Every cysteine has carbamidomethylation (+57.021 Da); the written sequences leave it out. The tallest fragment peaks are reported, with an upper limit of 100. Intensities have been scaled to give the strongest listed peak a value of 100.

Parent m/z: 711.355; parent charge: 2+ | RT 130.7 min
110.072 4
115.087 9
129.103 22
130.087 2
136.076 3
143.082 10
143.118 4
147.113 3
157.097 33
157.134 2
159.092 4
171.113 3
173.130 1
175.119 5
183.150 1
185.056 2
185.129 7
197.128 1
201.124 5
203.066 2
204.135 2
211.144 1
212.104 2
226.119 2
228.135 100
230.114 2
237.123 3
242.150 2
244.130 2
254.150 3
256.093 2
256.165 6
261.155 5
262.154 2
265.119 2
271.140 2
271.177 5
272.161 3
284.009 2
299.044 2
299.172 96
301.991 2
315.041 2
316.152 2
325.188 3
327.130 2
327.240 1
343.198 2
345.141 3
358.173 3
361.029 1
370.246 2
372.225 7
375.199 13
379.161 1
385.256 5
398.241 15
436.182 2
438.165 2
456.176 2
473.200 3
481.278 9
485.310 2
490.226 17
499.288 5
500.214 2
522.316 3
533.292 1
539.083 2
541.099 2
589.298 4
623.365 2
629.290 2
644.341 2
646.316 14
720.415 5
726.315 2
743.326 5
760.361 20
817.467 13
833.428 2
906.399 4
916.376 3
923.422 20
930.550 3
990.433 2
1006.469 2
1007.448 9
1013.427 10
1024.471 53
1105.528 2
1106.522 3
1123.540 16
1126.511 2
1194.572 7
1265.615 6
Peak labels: 147.113 is y1 +K, 261.155 is y2 +N, 375.199 is y3 +N, 490.226 is y4 +D, 589.298 is y5 +V, 646.316 is y6 +G, 760.361 is y7 +N, 923.422 is y8 +Y, 1024.471 is y9 +T, 1123.540 is y10 +V, 1194.572 is y11 +A, 1265.615 is y12 +A, 157.097 is b1 +[Carbamyl]-L, 228.135 is b2 +A, 299.172 is b3 +A, 398.241 is b4 +V, 499.288 is b5 +T, 130.087 is y1-NH3, 244.130 is y2-NH3, 358.173 is y3-NH3, 473.200 is y4-NH3, 629.290 is y6-NH3, 743.326 is y7-NH3, 906.399 is y8-NH3, 1006.469 is y9-H2O, 1007.448 is y9-NH3, 1105.528 is y10-H2O, 1106.522 is y10-NH3, 481.278 is b5-H2O, 644.341 is b6-H2O, 129.103 is a1, 271.177 is a3, 370.246 is a4, 115.087 is int. AA-CO, 143.082 is int. AA, 143.118 is int. AV-CO, 171.113 is int. AV, 173.130 is int. VT-CO, 201.124 is int. VT, 237.123 is int. TY-CO, 242.150 is int. AAV, 254.150 is int. AVT-H2O, 265.119 is int. TY, 271.140 is int. NGV, 272.161 is int. AVT, 343.198 is int. AAVT, 379.161 is int. TYN, 436.182 is int. TYNG, 136.076 is Imm-Y
Top hit: [Carbamyl]-LAAVTYNGVDNNK [99%]
PTMs: carbamylation on the N-terminus | Formula: C60H96N18O22 | Share of listed intensity explained: 80% | Taxon: Homo sapiens | Precursor neutral mass: 1420.695 Da

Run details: Biological source: Homo sapiens. Digestion of the proteins employed trypsin. Peptide fragmentation: HCD.